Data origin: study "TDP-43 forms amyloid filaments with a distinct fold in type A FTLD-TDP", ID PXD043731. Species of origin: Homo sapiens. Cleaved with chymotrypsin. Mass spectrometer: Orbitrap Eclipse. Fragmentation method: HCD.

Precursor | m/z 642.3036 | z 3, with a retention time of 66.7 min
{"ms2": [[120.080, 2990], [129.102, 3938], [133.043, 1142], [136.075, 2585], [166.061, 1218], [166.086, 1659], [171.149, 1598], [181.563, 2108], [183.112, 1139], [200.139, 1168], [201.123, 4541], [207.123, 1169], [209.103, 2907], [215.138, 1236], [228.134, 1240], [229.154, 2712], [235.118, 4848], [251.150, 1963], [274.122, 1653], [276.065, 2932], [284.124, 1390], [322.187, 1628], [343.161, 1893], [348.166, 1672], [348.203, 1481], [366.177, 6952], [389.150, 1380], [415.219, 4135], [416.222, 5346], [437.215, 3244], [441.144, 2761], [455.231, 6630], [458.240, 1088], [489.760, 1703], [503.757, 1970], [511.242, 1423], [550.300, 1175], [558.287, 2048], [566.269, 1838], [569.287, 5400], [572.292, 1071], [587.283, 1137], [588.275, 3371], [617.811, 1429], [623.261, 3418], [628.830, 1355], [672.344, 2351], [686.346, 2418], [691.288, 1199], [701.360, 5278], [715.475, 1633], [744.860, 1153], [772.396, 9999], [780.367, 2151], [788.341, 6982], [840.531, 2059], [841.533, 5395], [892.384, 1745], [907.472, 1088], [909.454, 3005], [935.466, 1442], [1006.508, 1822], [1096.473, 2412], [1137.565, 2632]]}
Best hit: DLHALGSARTDPHLC(+57.02)DF 99%
Modified residues: carbamidomethylation on C15; Precursor mass error: -0.4 ppm; Cleavages seen: 9 of 16; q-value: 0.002; Protein match: Ferritin light chain (FTL, P02792); Protein positions: 113-129; Species: Homo sapiens
Assignments: 120.080: imm(F); 133.043: imm(C(cam)); 166.086: y1; 201.123: a2; 322.187: int. LHA; 348.166: b3-H2O; 348.203: int. PHL; 366.177: b3; 389.150: int. LC(+57.02)D; 416.222: int. SART; 437.215: b4; 441.144: y3; 550.300: b5; 566.269: y15 3+; 569.287: b11 2+; 617.811: b12 2+; 623.261: int. PHLC(+57.02)D; 686.346: b13 2+; 691.288: y5; 780.367: y14 2+; 788.341: y6; 1137.565: b11